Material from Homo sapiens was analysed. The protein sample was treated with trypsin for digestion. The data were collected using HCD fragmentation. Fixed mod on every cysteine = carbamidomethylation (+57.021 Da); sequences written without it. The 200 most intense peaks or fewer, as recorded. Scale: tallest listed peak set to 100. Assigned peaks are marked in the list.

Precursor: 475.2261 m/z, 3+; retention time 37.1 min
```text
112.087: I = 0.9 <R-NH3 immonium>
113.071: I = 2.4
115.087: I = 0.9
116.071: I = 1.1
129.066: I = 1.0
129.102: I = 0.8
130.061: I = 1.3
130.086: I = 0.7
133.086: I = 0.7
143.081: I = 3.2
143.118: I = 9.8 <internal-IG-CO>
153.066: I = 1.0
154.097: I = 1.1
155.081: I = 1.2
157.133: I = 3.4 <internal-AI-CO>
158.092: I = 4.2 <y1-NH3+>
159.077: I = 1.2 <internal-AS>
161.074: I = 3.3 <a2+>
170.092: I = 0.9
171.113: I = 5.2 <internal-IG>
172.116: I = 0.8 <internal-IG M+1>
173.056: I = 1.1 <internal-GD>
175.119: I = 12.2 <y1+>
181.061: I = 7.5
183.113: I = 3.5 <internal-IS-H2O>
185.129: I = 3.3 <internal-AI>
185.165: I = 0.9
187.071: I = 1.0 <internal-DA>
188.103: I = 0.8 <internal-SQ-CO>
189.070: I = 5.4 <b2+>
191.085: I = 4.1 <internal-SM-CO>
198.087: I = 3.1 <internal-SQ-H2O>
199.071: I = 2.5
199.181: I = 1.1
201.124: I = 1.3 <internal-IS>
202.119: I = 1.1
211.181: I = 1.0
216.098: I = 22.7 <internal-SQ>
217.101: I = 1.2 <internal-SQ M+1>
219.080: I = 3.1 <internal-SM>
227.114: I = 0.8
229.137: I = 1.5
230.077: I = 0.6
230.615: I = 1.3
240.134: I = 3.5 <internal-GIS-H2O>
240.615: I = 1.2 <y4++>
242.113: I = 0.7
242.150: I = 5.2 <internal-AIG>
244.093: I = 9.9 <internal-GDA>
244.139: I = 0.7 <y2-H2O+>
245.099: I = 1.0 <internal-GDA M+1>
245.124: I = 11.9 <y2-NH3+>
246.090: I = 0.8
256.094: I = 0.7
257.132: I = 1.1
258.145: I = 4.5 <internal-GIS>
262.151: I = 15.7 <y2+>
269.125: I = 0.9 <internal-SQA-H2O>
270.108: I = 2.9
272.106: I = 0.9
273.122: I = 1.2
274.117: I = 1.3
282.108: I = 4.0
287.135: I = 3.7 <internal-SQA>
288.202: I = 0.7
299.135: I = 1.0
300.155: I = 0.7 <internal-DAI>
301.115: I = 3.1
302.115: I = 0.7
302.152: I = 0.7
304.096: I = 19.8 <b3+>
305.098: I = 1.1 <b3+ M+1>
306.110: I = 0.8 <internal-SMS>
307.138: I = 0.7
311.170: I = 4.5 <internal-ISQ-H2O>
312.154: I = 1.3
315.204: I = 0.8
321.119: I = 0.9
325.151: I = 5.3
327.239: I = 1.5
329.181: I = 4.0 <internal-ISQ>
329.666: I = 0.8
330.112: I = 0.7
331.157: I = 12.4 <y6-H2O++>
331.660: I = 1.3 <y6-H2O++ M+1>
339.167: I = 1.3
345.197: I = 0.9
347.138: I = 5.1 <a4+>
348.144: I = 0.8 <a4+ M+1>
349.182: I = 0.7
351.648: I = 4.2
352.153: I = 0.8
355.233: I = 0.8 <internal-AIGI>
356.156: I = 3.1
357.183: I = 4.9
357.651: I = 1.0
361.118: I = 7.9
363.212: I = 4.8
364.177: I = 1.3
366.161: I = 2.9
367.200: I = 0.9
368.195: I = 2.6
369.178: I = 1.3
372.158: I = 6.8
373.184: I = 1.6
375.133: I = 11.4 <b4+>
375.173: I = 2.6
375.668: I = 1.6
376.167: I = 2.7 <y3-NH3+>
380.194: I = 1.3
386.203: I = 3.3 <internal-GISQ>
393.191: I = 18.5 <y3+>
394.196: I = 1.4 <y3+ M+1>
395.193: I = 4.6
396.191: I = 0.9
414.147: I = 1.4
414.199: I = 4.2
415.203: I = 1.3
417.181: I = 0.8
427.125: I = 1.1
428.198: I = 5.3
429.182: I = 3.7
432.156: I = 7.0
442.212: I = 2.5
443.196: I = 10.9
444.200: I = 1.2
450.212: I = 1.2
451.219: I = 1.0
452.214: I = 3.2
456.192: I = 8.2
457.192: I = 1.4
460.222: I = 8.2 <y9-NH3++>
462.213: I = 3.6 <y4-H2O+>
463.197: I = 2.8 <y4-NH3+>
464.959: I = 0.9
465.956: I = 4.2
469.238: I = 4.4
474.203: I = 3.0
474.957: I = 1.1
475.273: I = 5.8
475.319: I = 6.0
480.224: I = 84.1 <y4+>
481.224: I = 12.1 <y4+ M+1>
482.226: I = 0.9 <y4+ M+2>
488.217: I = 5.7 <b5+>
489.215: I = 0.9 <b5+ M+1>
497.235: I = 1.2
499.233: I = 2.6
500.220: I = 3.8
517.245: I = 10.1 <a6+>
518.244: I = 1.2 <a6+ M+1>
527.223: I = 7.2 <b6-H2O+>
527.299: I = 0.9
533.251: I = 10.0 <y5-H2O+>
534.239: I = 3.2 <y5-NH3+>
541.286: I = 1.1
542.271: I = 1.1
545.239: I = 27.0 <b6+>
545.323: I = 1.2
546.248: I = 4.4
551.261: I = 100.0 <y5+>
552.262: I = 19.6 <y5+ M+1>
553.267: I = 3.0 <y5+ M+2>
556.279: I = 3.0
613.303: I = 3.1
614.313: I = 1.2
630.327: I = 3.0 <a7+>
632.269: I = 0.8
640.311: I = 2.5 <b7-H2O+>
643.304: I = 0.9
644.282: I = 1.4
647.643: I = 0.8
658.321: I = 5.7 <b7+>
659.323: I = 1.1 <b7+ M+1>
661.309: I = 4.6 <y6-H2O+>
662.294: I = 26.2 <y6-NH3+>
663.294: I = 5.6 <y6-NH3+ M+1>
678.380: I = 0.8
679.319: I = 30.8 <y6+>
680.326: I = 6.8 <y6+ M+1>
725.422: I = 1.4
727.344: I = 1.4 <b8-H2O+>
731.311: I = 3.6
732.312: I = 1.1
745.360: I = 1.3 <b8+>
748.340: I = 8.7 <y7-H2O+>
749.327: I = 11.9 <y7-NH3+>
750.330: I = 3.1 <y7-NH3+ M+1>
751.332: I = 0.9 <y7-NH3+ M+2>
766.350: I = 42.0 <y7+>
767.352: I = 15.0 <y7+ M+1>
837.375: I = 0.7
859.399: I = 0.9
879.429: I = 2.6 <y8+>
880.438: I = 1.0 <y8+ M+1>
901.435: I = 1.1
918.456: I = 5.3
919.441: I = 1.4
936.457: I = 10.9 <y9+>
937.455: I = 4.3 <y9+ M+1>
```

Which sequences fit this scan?
MGDAIGISQASMSR, near certain, 99%